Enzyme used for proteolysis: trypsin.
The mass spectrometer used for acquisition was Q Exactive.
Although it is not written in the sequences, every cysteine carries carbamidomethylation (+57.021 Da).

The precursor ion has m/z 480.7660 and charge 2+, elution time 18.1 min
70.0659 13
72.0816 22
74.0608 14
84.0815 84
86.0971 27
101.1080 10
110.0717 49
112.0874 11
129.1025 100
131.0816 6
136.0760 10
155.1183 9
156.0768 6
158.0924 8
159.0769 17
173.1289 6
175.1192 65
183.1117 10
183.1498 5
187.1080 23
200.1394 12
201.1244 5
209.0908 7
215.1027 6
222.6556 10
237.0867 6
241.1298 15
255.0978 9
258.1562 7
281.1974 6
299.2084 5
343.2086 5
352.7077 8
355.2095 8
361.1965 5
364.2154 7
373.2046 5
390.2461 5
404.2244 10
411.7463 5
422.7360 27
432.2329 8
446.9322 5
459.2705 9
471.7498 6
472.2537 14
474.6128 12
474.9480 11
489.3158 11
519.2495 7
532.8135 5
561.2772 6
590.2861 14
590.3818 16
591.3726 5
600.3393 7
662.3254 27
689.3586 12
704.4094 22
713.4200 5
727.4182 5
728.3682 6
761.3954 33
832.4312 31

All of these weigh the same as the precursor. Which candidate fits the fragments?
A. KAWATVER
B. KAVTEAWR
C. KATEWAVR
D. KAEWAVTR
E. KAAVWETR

B
The b and y ion matches total 4 for A, 10 for B, 4 for C, 4 for D and 4 for E.

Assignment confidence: almost certain, 99%
Ions assigned: y1 at 175.1192, y2 at 361.1965, y3 at 432.2329, y4 at 561.2772, y5 at 662.3254, y6 at 761.3954, y7 at 832.4312, b2 at 200.1394, b3 at 299.2084, b6 at 600.3393, y1-NH3 at 158.0924, b2-NH3 at 183.1117, b3-H2O at 281.1974, a1 at 101.1080, precursor-NH3²⁺ at 472.2537, immonium V at 72.0816, immonium T at 74.0608, immonium K-NH3 at 84.0815, immonium R-NH3 at 112.0874